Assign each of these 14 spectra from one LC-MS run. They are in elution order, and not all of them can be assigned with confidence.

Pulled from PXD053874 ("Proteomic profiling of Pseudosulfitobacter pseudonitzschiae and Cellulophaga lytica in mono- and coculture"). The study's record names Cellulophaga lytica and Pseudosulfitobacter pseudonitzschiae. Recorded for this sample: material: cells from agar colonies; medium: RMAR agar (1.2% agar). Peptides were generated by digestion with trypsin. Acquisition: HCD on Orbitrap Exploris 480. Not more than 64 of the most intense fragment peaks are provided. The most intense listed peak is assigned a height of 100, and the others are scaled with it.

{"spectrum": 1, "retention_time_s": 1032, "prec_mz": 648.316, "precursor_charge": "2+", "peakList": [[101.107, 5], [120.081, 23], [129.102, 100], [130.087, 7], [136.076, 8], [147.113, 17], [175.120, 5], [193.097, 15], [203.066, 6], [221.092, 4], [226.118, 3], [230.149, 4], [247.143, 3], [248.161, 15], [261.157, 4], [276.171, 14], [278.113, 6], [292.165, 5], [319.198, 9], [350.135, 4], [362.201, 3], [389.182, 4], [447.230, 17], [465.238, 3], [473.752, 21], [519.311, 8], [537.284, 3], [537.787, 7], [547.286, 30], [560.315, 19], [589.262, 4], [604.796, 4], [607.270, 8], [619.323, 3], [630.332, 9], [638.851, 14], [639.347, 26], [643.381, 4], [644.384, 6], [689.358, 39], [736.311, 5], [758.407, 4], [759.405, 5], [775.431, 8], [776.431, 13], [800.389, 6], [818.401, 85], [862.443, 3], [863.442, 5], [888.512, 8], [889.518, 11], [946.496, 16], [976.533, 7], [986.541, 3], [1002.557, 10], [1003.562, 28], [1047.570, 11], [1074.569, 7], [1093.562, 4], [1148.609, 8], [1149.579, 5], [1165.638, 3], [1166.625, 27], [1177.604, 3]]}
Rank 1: SDFKEEISNAR, probability 99%
Protein: Multifunctional fusion protein (fabZ, F0RCQ3) | Protein's organism: Cellulophaga lytica
Peak labels:
| m/z | ion |
|---|---|
| 818.401 | y7 |
| 689.358 | y6 |
| 547.286 | y9^2+ |
| 120.081 | Imm-F |
| 473.752 | y8^2+ |
| 560.315 | y5 |
| 447.230 | y4 |
| 946.496 | y8 |
| 607.270 | b5 |
| 800.389 | y7-18 |
| 203.066 | b2 |
| 175.120 | y1 |
| 101.107 | Imm-K |
| 736.311 | b6 |
| 604.796 | y10^2+ |
| 1093.562 | y9 |
| 589.262 | b5-18 |
| 350.135 | b3 |
| 465.238 | y8-17^2+ |

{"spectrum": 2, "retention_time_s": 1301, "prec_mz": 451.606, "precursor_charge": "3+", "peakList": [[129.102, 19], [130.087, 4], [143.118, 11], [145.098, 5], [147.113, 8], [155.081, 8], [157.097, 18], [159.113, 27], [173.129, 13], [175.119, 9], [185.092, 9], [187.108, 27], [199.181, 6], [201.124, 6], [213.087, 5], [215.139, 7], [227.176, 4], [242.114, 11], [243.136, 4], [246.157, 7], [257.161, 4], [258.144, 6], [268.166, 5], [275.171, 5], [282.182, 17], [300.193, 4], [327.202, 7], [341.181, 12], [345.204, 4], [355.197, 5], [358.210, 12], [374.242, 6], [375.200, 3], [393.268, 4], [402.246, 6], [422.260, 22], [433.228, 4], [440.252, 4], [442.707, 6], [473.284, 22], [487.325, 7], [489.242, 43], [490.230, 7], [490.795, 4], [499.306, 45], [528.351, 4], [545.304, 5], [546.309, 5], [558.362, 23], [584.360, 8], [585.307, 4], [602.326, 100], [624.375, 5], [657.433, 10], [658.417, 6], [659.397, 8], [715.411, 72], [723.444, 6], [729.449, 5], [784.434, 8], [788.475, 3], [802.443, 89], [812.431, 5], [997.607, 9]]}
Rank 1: SPGIPDKVALVQK via the M+1 peak, probability 99%
Protein: UDP-N-acetylmuramoylalanine--D-glutamate ligase (murD, F0RDT1) | Protein's organism: Cellulophaga lytica
Peak labels:
| m/z | ion |
|---|---|
| 499.306 | y9^2+ |
| 558.362 | y5 |
| 422.260 | y12^3+ |
| 129.102 | y1-18 |
| 157.097 | a2 |
| 341.181 | int PDK |
| 242.114 | b3 |
| 657.433 | y6 |
| 185.092 | b2 |
| 997.607 | y9 |
| 147.113 | y1 |
| 584.360 | y11^2+ |
| 327.202 | a4 |
| 487.325 | y4 |
| 258.144 | y2-17 |
| 374.242 | y3 |
| 275.171 | y2 |
| 268.166 | int PGI |
| 624.375 | y12-17^2+ |
| 355.197 | b4 |
| 490.795 | y9-17^2+ |
| 393.268 | y7^2+ |
| 130.087 | y1-17 |
| 257.161 | y2-18 |
| 440.252 | int PDKV |

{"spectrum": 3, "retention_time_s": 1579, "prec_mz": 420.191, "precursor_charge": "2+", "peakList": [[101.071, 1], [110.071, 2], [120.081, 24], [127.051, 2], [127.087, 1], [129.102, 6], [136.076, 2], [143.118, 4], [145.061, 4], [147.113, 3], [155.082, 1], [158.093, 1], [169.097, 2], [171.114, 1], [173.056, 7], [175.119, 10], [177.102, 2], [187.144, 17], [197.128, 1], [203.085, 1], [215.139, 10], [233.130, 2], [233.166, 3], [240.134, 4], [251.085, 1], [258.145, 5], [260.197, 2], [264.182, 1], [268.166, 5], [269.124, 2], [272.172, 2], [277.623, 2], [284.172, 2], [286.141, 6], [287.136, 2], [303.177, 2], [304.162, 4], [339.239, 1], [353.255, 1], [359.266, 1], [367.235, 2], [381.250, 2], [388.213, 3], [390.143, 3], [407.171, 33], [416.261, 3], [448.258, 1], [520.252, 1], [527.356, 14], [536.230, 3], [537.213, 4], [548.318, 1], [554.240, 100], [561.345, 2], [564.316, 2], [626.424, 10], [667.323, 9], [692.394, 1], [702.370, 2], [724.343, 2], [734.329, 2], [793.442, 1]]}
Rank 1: DGLFCER, probability 90%
Protein: DNA-directed RNA polymerase subunit beta' (rpoC, F0RA29) | Protein's organism: Cellulophaga lytica
Peak labels:
| m/z | ion |
|---|---|
| 554.240 | y4 |
| 407.171 | y3 |
| 120.081 | Imm-F |
| 175.119 | y1 |
| 667.323 | y5 |
| 173.056 | b2 |
| 286.141 | b3 |
| 258.145 | a3 |
| 145.061 | a2 |
| 304.162 | y2 |
| 537.213 | y4-17 |
| 143.118 | int GL-28 |
| 390.143 | y3-17 |
| 536.230 | y4-18 |
| 277.623 | y4^2+ |
| 724.343 | y6 |
| 287.136 | y2-17 |
| 158.093 | y1-17 |
| 251.085 | int FC |
| 171.114 | int GL |

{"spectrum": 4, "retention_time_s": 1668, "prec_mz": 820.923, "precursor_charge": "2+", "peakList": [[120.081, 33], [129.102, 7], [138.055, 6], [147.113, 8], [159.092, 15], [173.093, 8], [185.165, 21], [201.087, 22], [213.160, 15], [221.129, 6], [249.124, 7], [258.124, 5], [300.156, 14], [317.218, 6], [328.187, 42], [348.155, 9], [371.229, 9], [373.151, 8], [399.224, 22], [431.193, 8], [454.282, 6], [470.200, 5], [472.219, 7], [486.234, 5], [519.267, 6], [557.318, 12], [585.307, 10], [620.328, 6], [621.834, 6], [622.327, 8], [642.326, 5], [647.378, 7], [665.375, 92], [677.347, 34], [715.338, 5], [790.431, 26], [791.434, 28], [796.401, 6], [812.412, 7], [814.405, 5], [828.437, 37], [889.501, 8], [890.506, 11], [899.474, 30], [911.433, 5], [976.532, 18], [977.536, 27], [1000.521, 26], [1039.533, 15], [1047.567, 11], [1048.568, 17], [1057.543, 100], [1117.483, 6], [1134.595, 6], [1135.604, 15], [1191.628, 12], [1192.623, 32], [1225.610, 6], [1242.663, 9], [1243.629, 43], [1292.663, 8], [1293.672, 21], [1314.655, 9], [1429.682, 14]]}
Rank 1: EAFTGSASVIGSSDLAK via the M+1 peak, probability 90%
Protein: TonB-dependent receptor plug (Celly_0671, F0RBA3) | Protein's organism: Cellulophaga lytica
Peak labels:
| m/z | ion |
|---|---|
| 677.347 | y7 |
| 120.081 | Imm-F |
| 1192.623 | y13 13C |
| 791.434 | y8 13C |
| 977.536 | y10 13C |
| 790.431 | y8 |
| 201.087 | b2 |
| 1293.672 | y14 13C |
| 976.532 | y10 |
| 1048.568 | y11 13C |
| 1135.604 | y12 13C |
| 300.156 | int DLA |
| 1191.628 | y13 |
| 890.506 | y9 13C |
| 1047.567 | y11 |
| 371.229 | int ASVI |
| 348.155 | b3 |
| 1292.663 | y14 |
| 889.501 | y9 |
| 147.113 | y1 |
| 173.093 | a2 |
| 431.193 | b4-18 |
| 129.102 | y1-18 |
| 620.328 | y6 |
| 1134.595 | y12 |

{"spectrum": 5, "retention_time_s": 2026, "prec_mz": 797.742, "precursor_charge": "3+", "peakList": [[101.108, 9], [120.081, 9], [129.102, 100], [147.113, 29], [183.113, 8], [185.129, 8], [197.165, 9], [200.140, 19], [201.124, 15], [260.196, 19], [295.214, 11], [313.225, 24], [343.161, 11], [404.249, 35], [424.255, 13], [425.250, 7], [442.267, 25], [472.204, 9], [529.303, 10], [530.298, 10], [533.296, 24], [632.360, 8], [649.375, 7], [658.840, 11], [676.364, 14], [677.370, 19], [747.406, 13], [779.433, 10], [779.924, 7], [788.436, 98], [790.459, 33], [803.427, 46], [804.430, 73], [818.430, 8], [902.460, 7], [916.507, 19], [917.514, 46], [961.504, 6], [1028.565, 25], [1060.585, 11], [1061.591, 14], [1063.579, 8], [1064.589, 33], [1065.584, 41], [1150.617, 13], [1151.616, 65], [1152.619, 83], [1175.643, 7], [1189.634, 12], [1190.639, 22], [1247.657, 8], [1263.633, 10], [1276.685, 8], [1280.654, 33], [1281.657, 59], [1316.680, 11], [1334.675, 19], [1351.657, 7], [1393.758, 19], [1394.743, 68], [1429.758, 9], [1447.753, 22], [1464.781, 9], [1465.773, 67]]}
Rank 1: DINEVQNTTVTFPIIADEDKK via the M+1 peak, probability 80%; DINEVQN[+0.9840]TTVTFPIIADEDKK, probability 5%
Either deamidation, or the instrument picked a heavier isotope.
Protein: Peroxidase (Celly_1157, F0RFN7) | Protein's organism: Cellulophaga lytica
Peak labels under the best match:
| m/z | ion |
|---|---|
| 129.102 | y1-18 |
| 147.113 | y1 |
| 1028.565 | y9 |
| 201.124 | a2 |
| 343.161 | b3 |
| 472.204 | b4 |
| 120.081 | Imm-F |
| 101.108 | Imm-K |
| 1276.685 | y11 |
| 818.430 | y7 |
| 1175.643 | y10 |

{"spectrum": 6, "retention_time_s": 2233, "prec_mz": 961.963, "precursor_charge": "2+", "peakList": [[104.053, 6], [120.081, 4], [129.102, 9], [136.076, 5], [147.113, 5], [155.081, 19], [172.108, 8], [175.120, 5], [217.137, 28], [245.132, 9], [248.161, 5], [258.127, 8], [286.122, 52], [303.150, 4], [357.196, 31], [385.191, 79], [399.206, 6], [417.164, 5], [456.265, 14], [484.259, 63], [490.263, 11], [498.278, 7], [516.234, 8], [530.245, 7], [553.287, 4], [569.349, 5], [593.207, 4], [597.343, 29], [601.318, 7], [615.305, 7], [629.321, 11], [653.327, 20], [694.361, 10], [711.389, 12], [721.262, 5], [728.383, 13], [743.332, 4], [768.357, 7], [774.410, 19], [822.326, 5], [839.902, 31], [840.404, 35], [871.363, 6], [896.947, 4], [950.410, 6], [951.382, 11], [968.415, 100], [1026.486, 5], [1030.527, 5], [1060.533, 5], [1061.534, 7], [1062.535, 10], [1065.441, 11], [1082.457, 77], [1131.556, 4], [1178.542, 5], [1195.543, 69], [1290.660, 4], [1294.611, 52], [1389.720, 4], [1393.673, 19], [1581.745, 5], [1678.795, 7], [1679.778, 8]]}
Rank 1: MLPGMVVINPCDYNQTK, probability 90%
Protein: 1-deoxy-D-xylulose-5-phosphate synthase (Celly_0399, F0RIA8) | Protein's organism: Cellulophaga lytica
Peak labels:
| m/z | ion |
|---|---|
| 968.415 | y8 |
| 385.191 | int PGMV |
| 1082.457 | y9 |
| 1195.543 | y10 |
| 484.259 | int PGMVV |
| 286.122 | int PGM |
| 1294.611 | y11 |
| 840.404 | y15^2+ 13C |
| 839.902 | y15^2+ |
| 597.343 | int PGMVVI |
| 217.137 | a2 |
| 653.327 | y5 |
| 1393.673 | y12 |
| 155.081 | int PG |
| 728.383 | b7 |
| 490.263 | y4 |
| 629.321 | b6 |
| 951.382 | y8-17 |
| 1065.441 | y9-17 |
| 129.102 | y1-18 |
| 245.132 | b2 |
| 601.318 | a6 |
| 1678.795 | y15 |
| 530.245 | b5 |
| 768.357 | y6 |
| 871.363 | y7 |
| 104.053 | Imm-M |
| 399.206 | b4 |
| 950.410 | y8-18 |
| 136.076 | Imm-Y |
| 248.161 | y2 |
| 721.262 | int PCDYNQ |
| 1581.745 | y14 |
| 147.113 | y1 |
| 593.207 | int PCDYN |

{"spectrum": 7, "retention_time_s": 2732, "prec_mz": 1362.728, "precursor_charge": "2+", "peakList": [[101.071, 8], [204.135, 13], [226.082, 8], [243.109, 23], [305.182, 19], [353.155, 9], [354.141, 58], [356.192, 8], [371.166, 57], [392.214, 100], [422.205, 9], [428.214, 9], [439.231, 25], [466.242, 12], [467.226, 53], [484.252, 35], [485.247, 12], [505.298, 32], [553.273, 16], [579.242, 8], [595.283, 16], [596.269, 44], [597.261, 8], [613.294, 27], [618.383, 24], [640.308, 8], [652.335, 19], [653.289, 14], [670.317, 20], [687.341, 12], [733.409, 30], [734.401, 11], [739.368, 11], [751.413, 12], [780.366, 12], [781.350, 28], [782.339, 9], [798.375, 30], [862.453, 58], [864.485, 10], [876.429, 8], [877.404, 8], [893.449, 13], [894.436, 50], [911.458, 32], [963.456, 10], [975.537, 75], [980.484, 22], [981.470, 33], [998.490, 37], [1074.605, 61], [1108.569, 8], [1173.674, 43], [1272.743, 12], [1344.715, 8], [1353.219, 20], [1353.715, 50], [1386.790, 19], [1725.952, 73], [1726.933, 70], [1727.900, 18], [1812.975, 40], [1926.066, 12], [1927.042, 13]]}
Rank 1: QNQIEGQLSPNQNVVVIEDLISTGK via the M+1 peak, probability 90%
Protein: Orotate phosphoribosyltransferase (pyrE, F0RAL1) | Protein's organism: Cellulophaga lytica
Peak labels:
| m/z | ion |
|---|---|
| 392.214 | y4 |
| 975.537 | y9 |
| 1725.952 | y16 |
| 1074.605 | y10 |
| 862.453 | y8 |
| 354.141 | b3-17 |
| 371.166 | b3 |
| 467.226 | b4-17 |
| 1353.715 | precursor-17^2+ |
| 894.436 | b8-17 |
| 596.269 | b5-17 |
| 1173.674 | y11 |
| 1812.975 | y17 |
| 998.490 | b9 |
| 484.252 | b4 |
| 981.470 | b9-17 |
| 505.298 | y5 |
| 911.458 | b8 |
| 798.375 | b7 |
| 733.409 | y7 |
| 781.350 | b7-17 |
| 613.294 | b5 |
| 618.383 | y6 |
| 243.109 | b2 |
| 980.484 | b9-18 |
| 670.317 | b6 |
| 1353.219 | precursor-18^2+ |
| 305.182 | y3 |
| 1386.790 | y13 |
| 553.273 | int PNQNV |
| 595.283 | b5-18 |
| 653.289 | b6-17 |
| 204.135 | y2 |
| 893.449 | b8-18 |
| 1272.743 | y12 |
| 780.366 | b7-18 |
| 466.242 | b4-18 |
| 1926.066 | y18 |
| 428.214 | int QIEG |
| 353.155 | b3-18 |
| 101.071 | a1 |
| 226.082 | b2-17 |
| 356.192 | int NQI |

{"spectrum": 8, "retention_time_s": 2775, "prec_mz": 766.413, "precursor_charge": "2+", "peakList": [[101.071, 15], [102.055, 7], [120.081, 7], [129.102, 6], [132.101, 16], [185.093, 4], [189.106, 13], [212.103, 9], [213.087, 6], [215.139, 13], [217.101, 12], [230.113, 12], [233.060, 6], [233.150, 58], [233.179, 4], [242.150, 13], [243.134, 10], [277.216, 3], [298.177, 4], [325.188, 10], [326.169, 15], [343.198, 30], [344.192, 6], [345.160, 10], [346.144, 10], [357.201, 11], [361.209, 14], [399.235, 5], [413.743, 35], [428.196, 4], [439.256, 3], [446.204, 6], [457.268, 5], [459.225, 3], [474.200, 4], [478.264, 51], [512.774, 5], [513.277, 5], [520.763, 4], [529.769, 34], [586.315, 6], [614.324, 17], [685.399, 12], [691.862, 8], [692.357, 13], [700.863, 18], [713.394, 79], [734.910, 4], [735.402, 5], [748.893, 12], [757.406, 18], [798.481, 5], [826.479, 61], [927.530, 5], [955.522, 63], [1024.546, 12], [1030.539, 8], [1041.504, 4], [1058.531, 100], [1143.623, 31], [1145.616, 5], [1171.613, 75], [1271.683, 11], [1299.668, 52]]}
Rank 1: RIETNVLECLQTL, probability 90%
Protein: Phosphoribosylaminoimidazole-succinocarboxamide synthase (purC, F0REJ8) | Protein's organism: Cellulophaga lytica
Peak labels:
| m/z | ion |
|---|---|
| 1058.531 | b9 |
| 713.394 | b6 |
| 1171.613 | b10 |
| 955.522 | b8 |
| 826.479 | b7 |
| 233.150 | y2 |
| 1299.668 | b11 |
| 478.264 | b8^2+ |
| 413.743 | b7^2+ |
| 529.769 | b9^2+ |
| 1143.623 | a10 |
| 343.198 | y3-18 |
| 757.406 | precursor-18^2+ |
| 700.863 | b12^2+ |
| 614.324 | b5 |
| 132.101 | y1 |
| 101.071 | Imm-Q |
| 361.209 | y3 |
| 692.357 | b12-17^2+ |
| 242.150 | int LQ |
| 215.139 | y2-18 |
| 189.106 | int CL-28 |
| 230.113 | int QT |
| 685.399 | a6 |
| 217.101 | int CL |
| 357.201 | b6^2+ |
| 1271.683 | a11 |
| 346.144 | int LEC |
| 345.160 | int CLQ |
| 243.134 | int IE |
| 212.103 | int QT-18 |
| 1030.539 | a9 |
| 691.862 | b12-18^2+ |
| 102.055 | Imm-E |
| 233.060 | int EC |
| 446.204 | int CLQT |
| 586.315 | b10^2+ |
| 399.235 | b3 |
| 927.530 | a8 |
| 798.481 | a7 |
| 457.268 | y4-17 |
| 474.200 | int ECLQ |
| 520.763 | b9-18^2+ |
| 1041.504 | b9-17 |
| 459.225 | int LECL |

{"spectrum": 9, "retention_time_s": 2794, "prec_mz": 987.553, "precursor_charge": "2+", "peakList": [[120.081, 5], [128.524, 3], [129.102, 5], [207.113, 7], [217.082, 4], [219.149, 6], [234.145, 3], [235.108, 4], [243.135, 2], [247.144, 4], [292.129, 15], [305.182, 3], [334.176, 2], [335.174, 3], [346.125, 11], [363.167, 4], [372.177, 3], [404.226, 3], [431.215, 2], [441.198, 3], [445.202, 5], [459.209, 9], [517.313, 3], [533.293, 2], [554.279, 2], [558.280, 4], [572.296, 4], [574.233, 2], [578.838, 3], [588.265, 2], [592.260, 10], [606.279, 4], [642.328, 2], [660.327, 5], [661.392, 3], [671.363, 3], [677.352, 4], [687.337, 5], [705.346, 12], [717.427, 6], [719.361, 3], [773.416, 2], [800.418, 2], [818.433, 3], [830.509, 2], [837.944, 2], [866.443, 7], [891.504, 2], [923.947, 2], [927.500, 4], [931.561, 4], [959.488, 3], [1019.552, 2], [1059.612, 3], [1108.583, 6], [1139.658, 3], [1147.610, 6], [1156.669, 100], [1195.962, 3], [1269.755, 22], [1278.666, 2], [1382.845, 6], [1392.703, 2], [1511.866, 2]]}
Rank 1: FVSEEILPQTLSLLQTR, probability 99%
Protein: Glycine dehydrogenase (decarboxylating) (gcvP, F0RED0) | Protein's organism: Cellulophaga lytica
Peak labels:
| m/z | ion |
|---|---|
| 1156.669 | y10 |
| 1269.755 | y11 |
| 705.346 | b6 |
| 346.125 | int SEE |
| 592.260 | b5 |
| 459.209 | int SEEI |
| 1382.845 | y12 |
| 219.149 | a2 |
| 717.427 | y6 |
| 120.081 | Imm-F |
| 445.202 | b4-18 |
| 687.337 | b6-18 |
| 677.352 | a6 |
| 247.144 | b2 |
| 931.561 | y8 |
| 217.082 | int SE |
| 818.433 | b7 |
| 404.226 | y3 |
| 372.177 | int EEI |
| 517.313 | y4 |
| 1059.612 | y9 |
| 1139.658 | y10-17 |
| 578.838 | y10^2+ |
| 1511.866 | y13 |
| 800.418 | b7-18 |
| 830.509 | y7 |
| 243.135 | int EI |
| 334.176 | b3 |

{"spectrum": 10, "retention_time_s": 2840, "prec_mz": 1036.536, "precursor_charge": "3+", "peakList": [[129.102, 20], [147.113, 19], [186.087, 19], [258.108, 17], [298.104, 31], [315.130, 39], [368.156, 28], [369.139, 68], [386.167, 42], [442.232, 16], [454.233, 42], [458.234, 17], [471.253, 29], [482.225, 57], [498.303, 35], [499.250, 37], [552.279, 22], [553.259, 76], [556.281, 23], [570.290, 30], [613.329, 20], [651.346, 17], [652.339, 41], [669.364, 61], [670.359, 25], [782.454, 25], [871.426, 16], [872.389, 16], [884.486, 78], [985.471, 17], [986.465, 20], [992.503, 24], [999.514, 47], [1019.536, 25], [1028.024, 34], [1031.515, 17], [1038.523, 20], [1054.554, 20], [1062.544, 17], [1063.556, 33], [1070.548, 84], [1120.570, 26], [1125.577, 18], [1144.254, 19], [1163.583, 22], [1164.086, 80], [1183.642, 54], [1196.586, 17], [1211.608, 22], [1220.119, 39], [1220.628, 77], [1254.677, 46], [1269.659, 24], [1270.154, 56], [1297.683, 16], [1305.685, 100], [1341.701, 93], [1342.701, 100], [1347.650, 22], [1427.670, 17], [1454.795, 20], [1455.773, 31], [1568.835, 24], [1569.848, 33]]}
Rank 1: QGEAIAVLSNAAGEDINISALAN[+0.9840]GTLDHLTK, probability 99%
Protein: Amino acid carrier protein (Celly_0537, F0RA43) | Protein's organism: Cellulophaga lytica
Peak labels:
| m/z | ion |
|---|---|
| 1342.701 | y13 13C |
| 1341.701 | y13 |
| 1070.548 | y10 |
| 884.486 | y8 |
| 1220.628 | y24^2+ 13C |
| 553.259 | b6-17 |
| 369.139 | b4-17 |
| 669.364 | b7 |
| 482.225 | b5-17 |
| 1270.154 | y25^2+ 13C |
| 1183.642 | y11 |
| 999.514 | y9 |
| 1254.677 | y12 |
| 386.167 | b4 |
| 652.339 | b7-17 |
| 1220.119 | y24^2+ |
| 315.130 | b3 |
| 499.250 | b5 |
| 498.303 | y4 |
| 1569.848 | y15 13C |
| 298.104 | b3-17 |
| 570.290 | b6 |
| 471.253 | a5 |
| 368.156 | b4-18 |
| 1568.835 | y15 |
| 1269.659 | y25^2+ |
| 1163.583 | y23^2+ |
| 552.279 | b6-18 |
| 1211.608 | y24-17^2+ |
| 129.102 | y1-18 |
| 613.329 | y5 |
| 1054.554 | b11 |
| 1454.795 | y14 |
| 147.113 | y1 |
| 186.087 | b2 |
| 1125.577 | b12 |
| 651.346 | b7-18 |
| 258.108 | int GEA |

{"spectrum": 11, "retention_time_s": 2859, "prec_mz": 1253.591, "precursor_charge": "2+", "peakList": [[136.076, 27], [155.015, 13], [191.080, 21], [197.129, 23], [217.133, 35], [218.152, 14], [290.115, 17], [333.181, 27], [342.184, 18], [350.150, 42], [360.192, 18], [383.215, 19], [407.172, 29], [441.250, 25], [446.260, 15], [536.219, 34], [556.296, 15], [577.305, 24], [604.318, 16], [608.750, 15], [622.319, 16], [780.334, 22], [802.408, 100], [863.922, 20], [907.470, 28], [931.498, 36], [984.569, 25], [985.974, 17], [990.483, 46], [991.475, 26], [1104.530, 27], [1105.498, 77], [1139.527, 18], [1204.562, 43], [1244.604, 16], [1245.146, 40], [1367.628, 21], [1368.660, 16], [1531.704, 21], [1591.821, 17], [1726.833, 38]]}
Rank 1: YWGEPFPVYYVN[+0.9840]GMPQMIDAK, probability 90%
Protein: Leucine--tRNA ligase (leuS, F0RDI9) | Protein's organism: Cellulophaga lytica
Peak labels:
| m/z | ion |
|---|---|
| 802.408 | y7 |
| 1105.498 | y10 |
| 990.483 | y9 |
| 1204.562 | y11 |
| 350.150 | b2 |
| 1726.833 | y15 |
| 536.219 | b4 |
| 407.172 | b3 |
| 136.076 | Imm-Y |
| 333.181 | y3 |
| 441.250 | int PFPV |
| 577.305 | y5 |
| 197.129 | int PV |
| 780.334 | b6 |
| 1367.628 | y12 |
| 863.922 | y15^2+ |
| 1139.527 | b9 |
| 360.192 | int PVY |
| 342.184 | int PFP |
| 985.974 | y17^2+ |
| 604.318 | int PFPVY |
| 446.260 | y4 |
| 218.152 | y2 |

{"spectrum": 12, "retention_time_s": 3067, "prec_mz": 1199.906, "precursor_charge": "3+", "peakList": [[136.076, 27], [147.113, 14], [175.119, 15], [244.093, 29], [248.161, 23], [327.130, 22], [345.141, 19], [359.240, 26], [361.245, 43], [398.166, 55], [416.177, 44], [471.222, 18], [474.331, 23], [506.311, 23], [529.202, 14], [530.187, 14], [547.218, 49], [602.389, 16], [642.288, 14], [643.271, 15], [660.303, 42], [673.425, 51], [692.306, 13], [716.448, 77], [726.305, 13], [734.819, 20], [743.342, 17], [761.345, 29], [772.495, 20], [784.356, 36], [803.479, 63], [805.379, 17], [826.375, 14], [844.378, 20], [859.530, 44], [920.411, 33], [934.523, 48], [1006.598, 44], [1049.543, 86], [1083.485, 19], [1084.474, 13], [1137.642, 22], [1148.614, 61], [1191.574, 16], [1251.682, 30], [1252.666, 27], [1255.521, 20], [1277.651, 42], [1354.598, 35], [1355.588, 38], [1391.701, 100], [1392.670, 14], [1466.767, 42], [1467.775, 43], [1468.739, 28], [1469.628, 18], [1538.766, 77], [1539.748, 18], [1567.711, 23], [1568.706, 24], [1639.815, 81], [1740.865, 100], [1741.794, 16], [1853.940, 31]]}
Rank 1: GFTRDDLDYDGVNVYGDEVSQNMFSVAQILTK via the M+1 peak, probability 98%
Protein: TonB-dependent receptor (Celly_1047, F0RES1) | Protein's organism: Cellulophaga lytica
Peak labels:
| m/z | ion |
|---|---|
| 673.425 | y6 |
| 1006.598 | y9 |
| 859.530 | y8 |
| 1467.775 | y13 13C |
| 361.245 | y3 |
| 1466.767 | y13 |
| 784.356 | b14^2+ |
| 1354.598 | b12 |
| 920.411 | b8 |
| 1251.682 | y11 |
| 136.076 | Imm-Y |
| 1568.706 | b14 13C |
| 474.331 | y4 |
| 1567.711 | b14 |
| 248.161 | y2 |
| 1137.642 | y10 |
| 772.495 | y7 |
| 734.819 | b13^2+ |
| 1255.521 | b11 |
| 1083.485 | b9 |
| 805.379 | b7 |
| 1191.574 | y22-17^2+ |
| 602.389 | y5 |
| 147.113 | y1 |
| 692.306 | b6 |
| 726.305 | b13-17^2+ |

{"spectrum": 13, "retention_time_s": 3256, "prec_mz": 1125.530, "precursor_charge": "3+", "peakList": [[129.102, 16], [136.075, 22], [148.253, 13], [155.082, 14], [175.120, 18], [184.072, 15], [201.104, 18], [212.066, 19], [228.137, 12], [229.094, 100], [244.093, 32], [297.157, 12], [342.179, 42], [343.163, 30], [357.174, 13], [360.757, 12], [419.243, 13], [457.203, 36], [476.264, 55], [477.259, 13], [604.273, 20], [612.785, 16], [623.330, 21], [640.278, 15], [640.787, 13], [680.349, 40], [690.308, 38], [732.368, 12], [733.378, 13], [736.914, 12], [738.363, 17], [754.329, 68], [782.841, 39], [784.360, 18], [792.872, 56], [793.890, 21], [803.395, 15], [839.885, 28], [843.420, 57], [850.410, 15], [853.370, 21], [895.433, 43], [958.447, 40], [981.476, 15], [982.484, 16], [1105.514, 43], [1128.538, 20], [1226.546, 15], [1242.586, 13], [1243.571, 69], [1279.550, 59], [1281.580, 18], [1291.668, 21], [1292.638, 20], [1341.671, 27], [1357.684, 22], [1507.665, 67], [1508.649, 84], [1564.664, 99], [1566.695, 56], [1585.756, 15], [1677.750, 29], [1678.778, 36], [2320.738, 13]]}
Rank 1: NNIDFKYPSYVQDILGPMC[+71.0371]FDYGFGPFR, probability 90%
Protein: Urocanate hydratase (hutU, F0RD00) | Protein's organism: Cellulophaga lytica
Peak labels:
| m/z | ion |
|---|---|
| 229.094 | b2 |
| 1564.664 | y13 |
| 754.329 | y12^2+ |
| 1507.665 | y12 |
| 1279.550 | y10 |
| 843.420 | y7 |
| 792.872 | b13^2+ |
| 476.264 | y4 |
| 895.433 | b7 |
| 1105.514 | y9 |
| 342.179 | b3 |
| 680.349 | y6 |
| 958.447 | y8 |
| 782.841 | y13^2+ |
| 690.308 | int PSYVQD |
| 457.203 | b4 |
| 244.093 | int QD |
| 343.163 | int NID |
| 1677.750 | y14 |
| 1341.671 | b11 |
| 136.075 | Imm-Y |
| 623.330 | y5 |
| 604.273 | b5 |
| 212.066 | b2-17 |
| 175.120 | y1 |
| 784.360 | b13-17^2+ |
| 612.785 | b10-18^2+ |
| 640.278 | y10^2+ |
| 155.082 | int GP |
| 1242.586 | b10 |
| 419.243 | y3 |
| 732.368 | b6 |
| 228.137 | int NI |

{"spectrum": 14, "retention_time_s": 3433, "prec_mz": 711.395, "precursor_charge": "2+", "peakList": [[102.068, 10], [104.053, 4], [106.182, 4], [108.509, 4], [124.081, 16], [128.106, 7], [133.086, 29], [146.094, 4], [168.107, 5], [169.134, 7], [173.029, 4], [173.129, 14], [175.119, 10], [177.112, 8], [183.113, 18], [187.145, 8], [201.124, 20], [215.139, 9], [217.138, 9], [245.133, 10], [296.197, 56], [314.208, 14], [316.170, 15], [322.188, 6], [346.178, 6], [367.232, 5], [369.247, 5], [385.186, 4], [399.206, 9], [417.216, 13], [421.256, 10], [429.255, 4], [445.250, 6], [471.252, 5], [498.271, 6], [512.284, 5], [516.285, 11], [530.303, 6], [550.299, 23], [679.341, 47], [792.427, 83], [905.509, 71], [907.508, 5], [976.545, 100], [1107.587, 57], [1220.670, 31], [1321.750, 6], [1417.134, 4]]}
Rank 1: VTLMAILEEVFR via the M+1 peak, probability 90%
Protein: Transcription termination/antitermination protein NusA (nusA, F0RCH8) | Protein's organism: Cellulophaga lytica
Peak labels:
| m/z | ion |
|---|---|
| 976.545 | y8 |
| 792.427 | y6 |
| 905.509 | y7 |
| 1107.587 | y9 |
| 296.197 | b3-18 |
| 679.341 | y5 |
| 1220.670 | y10 |
| 550.299 | y4 |
| 201.124 | b2 |
| 183.113 | b2-18 |
| 316.170 | int LMA |
| 314.208 | b3 |
| 173.129 | a2 |
| 417.216 | int TLMA |
| 516.285 | b5 |
| 175.119 | y1 |
| 421.256 | y3 |
| 245.133 | int LM |
| 217.138 | int LM-28 |
| 215.139 | int TL |
| 187.145 | int TL-28 |
| 346.178 | int TLM |
| 322.188 | y2 |
| 498.271 | b5-18 |
| 445.250 | b4 |
| 104.053 | Imm-M |
| 429.255 | int LMAI |